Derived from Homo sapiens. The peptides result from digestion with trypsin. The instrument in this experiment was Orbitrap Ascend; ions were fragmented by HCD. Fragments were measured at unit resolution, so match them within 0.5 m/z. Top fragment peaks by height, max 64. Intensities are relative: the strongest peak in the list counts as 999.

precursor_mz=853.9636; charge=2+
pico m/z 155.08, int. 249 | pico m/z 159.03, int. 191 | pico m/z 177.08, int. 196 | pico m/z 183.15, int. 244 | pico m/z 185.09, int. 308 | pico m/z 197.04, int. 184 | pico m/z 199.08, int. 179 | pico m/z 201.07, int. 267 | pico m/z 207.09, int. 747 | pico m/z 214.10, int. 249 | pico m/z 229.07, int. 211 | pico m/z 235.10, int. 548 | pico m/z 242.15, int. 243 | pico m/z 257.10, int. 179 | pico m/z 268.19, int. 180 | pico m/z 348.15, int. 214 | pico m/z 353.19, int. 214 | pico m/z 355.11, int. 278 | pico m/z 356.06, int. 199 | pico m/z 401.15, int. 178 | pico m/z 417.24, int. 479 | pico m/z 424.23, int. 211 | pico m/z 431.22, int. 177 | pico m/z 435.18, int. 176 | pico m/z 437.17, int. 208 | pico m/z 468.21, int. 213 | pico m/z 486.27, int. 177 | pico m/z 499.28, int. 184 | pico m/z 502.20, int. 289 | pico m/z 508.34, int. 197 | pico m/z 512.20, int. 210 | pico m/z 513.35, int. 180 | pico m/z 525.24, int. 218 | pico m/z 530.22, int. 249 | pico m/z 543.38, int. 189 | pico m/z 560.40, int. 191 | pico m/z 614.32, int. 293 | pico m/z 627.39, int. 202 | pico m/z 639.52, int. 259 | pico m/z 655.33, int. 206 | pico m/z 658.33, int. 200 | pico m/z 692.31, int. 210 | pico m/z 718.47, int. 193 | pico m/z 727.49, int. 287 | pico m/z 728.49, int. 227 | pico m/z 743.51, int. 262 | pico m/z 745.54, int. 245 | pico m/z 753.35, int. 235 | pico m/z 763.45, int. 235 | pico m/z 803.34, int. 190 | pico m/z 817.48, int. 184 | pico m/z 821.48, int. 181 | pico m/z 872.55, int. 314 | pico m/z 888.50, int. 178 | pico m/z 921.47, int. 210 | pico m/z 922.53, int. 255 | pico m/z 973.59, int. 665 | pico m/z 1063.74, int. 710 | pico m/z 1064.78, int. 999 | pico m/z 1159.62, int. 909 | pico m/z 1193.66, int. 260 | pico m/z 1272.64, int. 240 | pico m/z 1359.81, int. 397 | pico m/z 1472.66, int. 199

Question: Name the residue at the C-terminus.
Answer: Lysine, i.e. K.

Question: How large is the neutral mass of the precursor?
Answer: 1705.913 Da [(m/z − 1.00728) × 2].

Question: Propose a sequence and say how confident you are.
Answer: AYLSIWTELQAYIK(+8) 0.99

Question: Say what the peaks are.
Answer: 1159.62: y9, 207.09: a2, 973.59: y8, 235.10: b2, 417.24: b4-H2O, 1359.81: y11, 872.55: y7, 502.20: y4, 743.51: y6, 155.08: y1, 530.22: b5-H2O, 1272.64: y10, 348.15: b3, 159.03: Imm-W, 817.48: b7-H2O, 268.19: y2, 431.22: y3, 435.18: b4

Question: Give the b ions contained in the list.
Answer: b2, b3 and b4.

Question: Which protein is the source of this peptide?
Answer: Adenylyl cyclase-associated protein 1 (CAP1, Q01518), residues 185 to 198.

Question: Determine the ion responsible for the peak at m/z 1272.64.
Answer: Peak at m/z 1272.64, assigned y10: the last 10 residues (IWTELQAYIK), charge 1+.